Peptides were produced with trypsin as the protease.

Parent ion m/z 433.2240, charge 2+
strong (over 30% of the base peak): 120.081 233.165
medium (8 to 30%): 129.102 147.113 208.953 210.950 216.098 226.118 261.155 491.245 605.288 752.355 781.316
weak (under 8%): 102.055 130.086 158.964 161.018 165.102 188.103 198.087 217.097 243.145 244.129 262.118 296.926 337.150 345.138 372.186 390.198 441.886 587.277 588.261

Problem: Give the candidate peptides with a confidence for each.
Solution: LFNTENK, probability 99%

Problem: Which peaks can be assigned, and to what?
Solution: [(102.06, "Imm-E"), (120.08, "Imm-F"), (129.10, "y1-H2O"), (130.09, "y1-NH3"), (147.11, "y1"), (188.10, "int NT-CO"), (198.09, "int NT-H2O"), (216.10, "int NT"), (233.17, "a2"), (243.15, "y2-H2O"), (244.13, "y2-NH3"), (262.12, "int FN"), (345.14, "int NTE"), (372.19, "y3-H2O"), (390.20, "y3"), (491.25, "y4"), (587.28, "b5-H2O"), (588.26, "b5-NH3"), (605.29, "b5"), (752.36, "y6")]

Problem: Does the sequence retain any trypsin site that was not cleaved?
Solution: Zero.

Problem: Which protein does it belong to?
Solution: Isopentenyl-diphosphate Delta-isomerase 1 (Idi1, O35760), residues 58 to 64.

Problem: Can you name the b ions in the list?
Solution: b5.